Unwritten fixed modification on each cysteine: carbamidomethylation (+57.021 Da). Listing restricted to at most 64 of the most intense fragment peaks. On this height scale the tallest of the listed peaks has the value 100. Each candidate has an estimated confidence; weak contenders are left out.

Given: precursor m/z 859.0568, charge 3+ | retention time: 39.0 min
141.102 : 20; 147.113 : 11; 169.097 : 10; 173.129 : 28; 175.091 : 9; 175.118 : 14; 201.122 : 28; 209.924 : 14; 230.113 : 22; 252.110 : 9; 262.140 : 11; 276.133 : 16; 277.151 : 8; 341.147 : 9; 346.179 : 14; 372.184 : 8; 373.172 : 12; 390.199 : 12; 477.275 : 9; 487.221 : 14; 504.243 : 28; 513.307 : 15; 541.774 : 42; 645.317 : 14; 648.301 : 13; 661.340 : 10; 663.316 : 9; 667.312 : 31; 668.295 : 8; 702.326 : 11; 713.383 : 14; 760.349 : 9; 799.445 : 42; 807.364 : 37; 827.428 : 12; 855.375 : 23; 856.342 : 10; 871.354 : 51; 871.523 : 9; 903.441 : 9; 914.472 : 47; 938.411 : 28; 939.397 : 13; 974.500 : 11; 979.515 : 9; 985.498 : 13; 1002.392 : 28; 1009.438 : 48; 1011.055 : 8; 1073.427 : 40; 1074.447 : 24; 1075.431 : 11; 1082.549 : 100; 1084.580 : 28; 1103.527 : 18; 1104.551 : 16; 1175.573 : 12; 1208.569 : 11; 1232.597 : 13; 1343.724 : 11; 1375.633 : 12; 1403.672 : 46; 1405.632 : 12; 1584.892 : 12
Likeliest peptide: VTYLVHNFEEGGGVAMGM(+15.99)YNQDK (leaning); else VTYLVHNFEEGGGVAM(+15.99)GMYNQDK (doubtful)
Protein: Isocitrate dehydrogenase [NADP] cytoplasmic (IDH1, O75874)
Observed mass: 2574.149 Da
Assigned peaks (top candidate): y1 +K 147.113, y2 +D 262.140, y3 +Q 390.199, y4 +N 504.243, y5 +Y 667.312, y7 +GM(+15.99) 871.354, y8 +M 1002.392, y9 +A 1073.427, b2 +VT 201.122, b4 +YL 477.275, b7 +VHN 827.428, b8 +F 974.500, b10 +EE 1232.597, b11 2+ +G 645.317, b13 +GG 1403.672, b13 2+ 702.326, y3-H2O 372.184, y3-NH3 373.172, y4-NH3 487.221, y7-CH4SO 807.364, y9-CH4SO 1009.438, b3-H2O 346.179, a2 173.129, a7 799.445

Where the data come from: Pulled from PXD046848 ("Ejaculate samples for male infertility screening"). Sample origin: Homo sapiens. Conditions of this sample: material: whole ejaculate; clinical group: healthy normozoospermic fertile. The sample was digested using trypsin. Data were collected on Q Exactive HF.